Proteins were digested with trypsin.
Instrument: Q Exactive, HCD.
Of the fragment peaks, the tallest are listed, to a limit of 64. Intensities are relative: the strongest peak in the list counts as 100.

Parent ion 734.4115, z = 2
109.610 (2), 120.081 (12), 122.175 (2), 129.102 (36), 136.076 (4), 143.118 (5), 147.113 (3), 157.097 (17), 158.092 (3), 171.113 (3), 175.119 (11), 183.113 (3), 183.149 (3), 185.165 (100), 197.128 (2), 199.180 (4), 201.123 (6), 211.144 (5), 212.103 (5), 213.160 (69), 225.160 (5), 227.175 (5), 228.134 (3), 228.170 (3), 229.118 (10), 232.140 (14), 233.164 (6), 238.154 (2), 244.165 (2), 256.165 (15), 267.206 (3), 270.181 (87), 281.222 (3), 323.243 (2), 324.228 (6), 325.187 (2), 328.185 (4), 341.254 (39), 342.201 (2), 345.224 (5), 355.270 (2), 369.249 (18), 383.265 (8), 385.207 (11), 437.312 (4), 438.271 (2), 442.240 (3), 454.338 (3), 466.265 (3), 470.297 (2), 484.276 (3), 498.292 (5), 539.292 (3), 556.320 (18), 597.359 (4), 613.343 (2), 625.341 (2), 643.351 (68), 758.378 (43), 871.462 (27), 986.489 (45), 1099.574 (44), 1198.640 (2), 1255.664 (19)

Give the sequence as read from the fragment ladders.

With m/z 734.4115 and charge 2+, the precursor has a neutral mass of 1466.808 Da.

y series from the C-terminal end, starting value H2O + H+ (19.018):
y1 175.119: +156.101 = R
y2 232.140: +57.021 = G
y3 345.224: +113.084 = L/I
y5 556.320: +211.096 = a gap, perhaps N + P
y6 643.351: +87.031 = S
y7 758.378: +115.027 = D
y8 871.462: +113.084 = L/I
y9 986.489: +115.027 = D
y10 1099.574: +113.085 = L/I
y11 1198.640: +99.066 = V
y12 1255.664: +57.024 = G
Final y -> MH+: 212.15 = a gap, perhaps L/I + V

b series read N-terminus first; origin at a proton (1.007):
b2 213.160: +212.153 = a gap, perhaps L/I + V
b3 270.181: +57.021 = G
b4 369.249: +99.068 = V
b6 597.359: +228.110 = a gap, perhaps D + L/I, or E + V, or M + P

That gives [gap 212.153]GVLDLDS[gap 211.096]LGR; these steps do not settle the rest. Leu and Ile weigh the same, so both are written L.

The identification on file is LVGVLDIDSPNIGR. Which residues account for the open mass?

212.153 Da is LV, whose residues add up to 212.152.
211.096 Da is PN, whose residues add up to 211.096.
The peptide's calculated mass is 1466.809 Da.

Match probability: 99%
Assignments:
m/z 185.165: a2
m/z 270.181: b3
m/z 213.160: b2
m/z 643.351: y6
m/z 986.489: y9
m/z 1099.574: y10
m/z 758.378: y7
m/z 341.254: a4
m/z 129.102: internal VG-CO
m/z 871.462: y8
m/z 1255.664: y12
m/z 556.320: y5
m/z 369.249: b4
m/z 157.097: internal VG
m/z 256.165: internal VGV
m/z 232.140: y2
m/z 385.207: internal GVLD
m/z 175.119: y1
m/z 229.118: internal LD
m/z 201.123: internal LD-CO
m/z 345.224: y3
m/z 212.103: internal PN
m/z 143.118: internal IG-CO
m/z 597.359: b6
m/z 328.185: internal VLD
m/z 228.134: internal NI
m/z 171.113: internal IG
m/z 539.292: y5-NH3
m/z 158.092: y1-NH3
m/z 442.240: y4-NH3
m/z 325.187: internal PNI
m/z 1198.640: y11
m/z 342.201: internal LDI
m/z 625.341: y6-H2O